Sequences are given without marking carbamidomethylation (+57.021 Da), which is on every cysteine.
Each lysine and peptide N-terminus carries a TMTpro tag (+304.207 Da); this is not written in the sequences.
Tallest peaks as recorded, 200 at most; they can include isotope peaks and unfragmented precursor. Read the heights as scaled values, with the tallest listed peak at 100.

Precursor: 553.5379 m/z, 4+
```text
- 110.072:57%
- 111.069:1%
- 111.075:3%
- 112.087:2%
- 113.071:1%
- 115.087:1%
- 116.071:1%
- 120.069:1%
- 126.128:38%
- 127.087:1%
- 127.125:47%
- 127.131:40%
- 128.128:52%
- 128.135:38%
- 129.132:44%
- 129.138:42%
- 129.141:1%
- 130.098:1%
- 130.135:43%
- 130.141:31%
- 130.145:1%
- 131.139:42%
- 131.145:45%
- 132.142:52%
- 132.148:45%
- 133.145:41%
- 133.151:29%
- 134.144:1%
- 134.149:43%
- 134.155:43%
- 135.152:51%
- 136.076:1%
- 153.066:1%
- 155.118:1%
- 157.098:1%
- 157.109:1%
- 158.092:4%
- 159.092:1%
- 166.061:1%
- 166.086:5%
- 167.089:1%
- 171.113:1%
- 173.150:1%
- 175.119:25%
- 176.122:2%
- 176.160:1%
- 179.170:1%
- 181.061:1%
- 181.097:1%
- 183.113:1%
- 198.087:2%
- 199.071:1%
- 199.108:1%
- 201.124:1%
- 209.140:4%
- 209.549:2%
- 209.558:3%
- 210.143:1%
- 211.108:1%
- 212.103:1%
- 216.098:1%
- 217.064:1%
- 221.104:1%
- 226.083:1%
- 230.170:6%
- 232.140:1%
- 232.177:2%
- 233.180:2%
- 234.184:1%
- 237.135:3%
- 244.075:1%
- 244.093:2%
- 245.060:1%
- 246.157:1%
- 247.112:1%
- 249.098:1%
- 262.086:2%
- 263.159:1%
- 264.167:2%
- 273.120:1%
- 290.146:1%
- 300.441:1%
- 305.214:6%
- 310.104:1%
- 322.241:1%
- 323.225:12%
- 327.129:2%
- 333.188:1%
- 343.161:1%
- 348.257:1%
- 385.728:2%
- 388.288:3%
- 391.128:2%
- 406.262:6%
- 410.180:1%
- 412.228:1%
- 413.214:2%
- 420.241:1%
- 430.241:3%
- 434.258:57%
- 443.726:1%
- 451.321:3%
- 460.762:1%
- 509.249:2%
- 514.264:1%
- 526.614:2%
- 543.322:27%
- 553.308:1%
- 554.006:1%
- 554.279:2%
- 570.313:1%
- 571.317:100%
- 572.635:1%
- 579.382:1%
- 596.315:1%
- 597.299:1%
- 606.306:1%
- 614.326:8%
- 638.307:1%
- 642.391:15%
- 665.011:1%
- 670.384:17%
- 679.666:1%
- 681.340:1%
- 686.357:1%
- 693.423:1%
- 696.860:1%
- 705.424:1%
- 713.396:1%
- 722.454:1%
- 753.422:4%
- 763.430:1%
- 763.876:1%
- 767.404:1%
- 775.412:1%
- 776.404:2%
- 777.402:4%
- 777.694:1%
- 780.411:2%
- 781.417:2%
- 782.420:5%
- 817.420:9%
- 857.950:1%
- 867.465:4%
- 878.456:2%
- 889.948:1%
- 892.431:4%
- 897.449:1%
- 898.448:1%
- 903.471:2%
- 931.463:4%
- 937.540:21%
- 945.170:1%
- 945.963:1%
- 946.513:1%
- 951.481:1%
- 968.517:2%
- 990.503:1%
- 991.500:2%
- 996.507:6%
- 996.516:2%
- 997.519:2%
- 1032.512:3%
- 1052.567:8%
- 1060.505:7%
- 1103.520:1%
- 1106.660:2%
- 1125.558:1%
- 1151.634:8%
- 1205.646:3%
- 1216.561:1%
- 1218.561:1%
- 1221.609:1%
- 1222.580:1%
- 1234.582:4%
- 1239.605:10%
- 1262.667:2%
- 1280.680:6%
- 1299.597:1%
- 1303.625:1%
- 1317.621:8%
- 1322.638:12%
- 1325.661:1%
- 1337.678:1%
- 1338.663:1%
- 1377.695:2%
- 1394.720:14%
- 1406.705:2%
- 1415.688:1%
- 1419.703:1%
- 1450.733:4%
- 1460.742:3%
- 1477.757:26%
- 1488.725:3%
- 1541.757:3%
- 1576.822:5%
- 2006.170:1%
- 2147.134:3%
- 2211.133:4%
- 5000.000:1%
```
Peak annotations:
ion	m/z
y1 +R	175.119
y2 +D	290.146
y3 +K	722.454
y5 +TN	937.540
y6 +D	1052.567
y7 +V	1151.634
y8 +E	1280.680
y9 +N	1394.720
y10 +M[+15.9949]	1541.757
b1 +E	434.258
b2 +H	571.317
b3 +V	670.384
b4 +M[+15.9949]	817.420
b5 +N	931.463
b6 +E	1060.505
y1-H2O	157.109
y1-NH3	158.092
y2-NH3	273.120
y3-NH3	705.424
y5-NH3^2+	460.762
y8-H2O	1262.667
y9-NH3	1377.695
y10-CH4SO	1477.757
y11-CH4SO	1576.822
b4-CH4SO	753.422
b5-CH4SO	867.465
b6-CH4SO	996.507
a1	406.262
a2	543.322
a3	642.391
a5	903.471
a6	1032.512
prec	2211.133
internal TN-H2O	198.087
internal HV-CO	209.140
internal TN	216.098
internal NE-H2O	226.083
internal HV	237.135
internal NE	244.093
internal VM[+15.9949]	247.112
internal M[+15.9949]N	262.086
internal NEV	343.161
internal M[+15.9949]NE	391.128
internal DTNK	763.430
H immonium	110.072
R-NH3 immonium	112.087
cleaved tag	305.214
reporter ion	126.128
reporter ion	127.125
reporter ion	127.131
reporter ion	128.128
reporter ion	128.135
reporter ion	129.132
reporter ion	129.138
reporter ion	129.141
reporter ion	130.135
reporter ion	130.141
reporter ion	130.145
reporter ion	131.139
reporter ion	131.145
reporter ion	132.142
reporter ion	132.148
reporter ion	133.145
reporter ion	133.151
reporter ion	134.144
reporter ion	134.149
reporter ion	134.155
reporter ion	135.152
H immonium isotope	111.075
y1 isotope	176.122
internal HV-CO isotope	210.143
Best hit: EHVM[+15.9949]NEVDTNKDR
Chance of being right: 99%
Calculated mass: 2210.1247 Da; Precursor mass error: -1.0 ppm; Intensity explained: 85%; From protein: Nucleobindin-2 (NUCB2, P80303); Location: 299-311; Neutral mass: 2210.122 Da; Order taken from the database: T9-N10

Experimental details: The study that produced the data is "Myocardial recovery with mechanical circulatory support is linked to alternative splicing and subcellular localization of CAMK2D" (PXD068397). The sample comes from Homo sapiens. The study seeks molecular signatures of myocardial recovery (reverse remodeling) after left ventricular assist device support in heart failure. Paired pre- and post-LVAD myocardial samples from responders and non-responders, plus non-failing control hearts, were profiled by RNA-seq and TMT proteomics and phosphoproteomics, with follow-up in rodent cardiomyocytes and engineered heart tissues. Proteolysis: trypsin. Mass spectrometer used: Q Exactive HF-X. The software merged each recognised isotope cluster into one peak at charge 1.